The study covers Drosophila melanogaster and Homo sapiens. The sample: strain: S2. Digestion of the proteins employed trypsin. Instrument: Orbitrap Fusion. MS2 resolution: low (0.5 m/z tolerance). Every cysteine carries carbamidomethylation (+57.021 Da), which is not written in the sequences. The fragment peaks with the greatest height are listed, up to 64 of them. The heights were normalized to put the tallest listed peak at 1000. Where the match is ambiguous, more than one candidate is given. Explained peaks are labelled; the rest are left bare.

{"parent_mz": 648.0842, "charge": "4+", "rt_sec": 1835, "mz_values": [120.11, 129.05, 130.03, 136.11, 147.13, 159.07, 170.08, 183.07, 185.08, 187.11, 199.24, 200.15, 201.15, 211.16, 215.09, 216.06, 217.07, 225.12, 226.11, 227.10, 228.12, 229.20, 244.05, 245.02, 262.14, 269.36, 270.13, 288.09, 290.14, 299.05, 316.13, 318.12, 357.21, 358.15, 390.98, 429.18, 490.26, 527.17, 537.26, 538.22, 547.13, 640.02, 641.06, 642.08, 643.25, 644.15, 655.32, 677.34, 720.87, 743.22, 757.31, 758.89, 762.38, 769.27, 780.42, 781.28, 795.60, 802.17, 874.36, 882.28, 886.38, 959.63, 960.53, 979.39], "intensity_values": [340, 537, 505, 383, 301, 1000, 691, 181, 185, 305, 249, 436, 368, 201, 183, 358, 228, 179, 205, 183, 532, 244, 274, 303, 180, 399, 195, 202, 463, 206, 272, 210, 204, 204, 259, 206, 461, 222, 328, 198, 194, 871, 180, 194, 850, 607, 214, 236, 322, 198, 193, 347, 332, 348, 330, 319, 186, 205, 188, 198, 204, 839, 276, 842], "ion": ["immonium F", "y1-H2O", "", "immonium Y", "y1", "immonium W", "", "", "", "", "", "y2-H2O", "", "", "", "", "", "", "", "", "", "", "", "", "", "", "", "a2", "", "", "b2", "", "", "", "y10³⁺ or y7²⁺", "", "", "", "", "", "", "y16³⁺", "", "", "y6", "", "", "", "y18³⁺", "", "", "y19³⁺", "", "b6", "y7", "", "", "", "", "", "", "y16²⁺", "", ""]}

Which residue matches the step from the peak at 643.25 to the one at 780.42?
Measured gap 137.17 versus residue mass 137.06: a match to histidine (H).

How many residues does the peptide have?
Peptide length = 21 residues.

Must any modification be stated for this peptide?
Modifications to report: none.

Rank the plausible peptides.
WENLEPFLKDFYNIHPNTLAK
How sure: 99%

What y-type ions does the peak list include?
y1, y6, y7, y16, y18 and y19.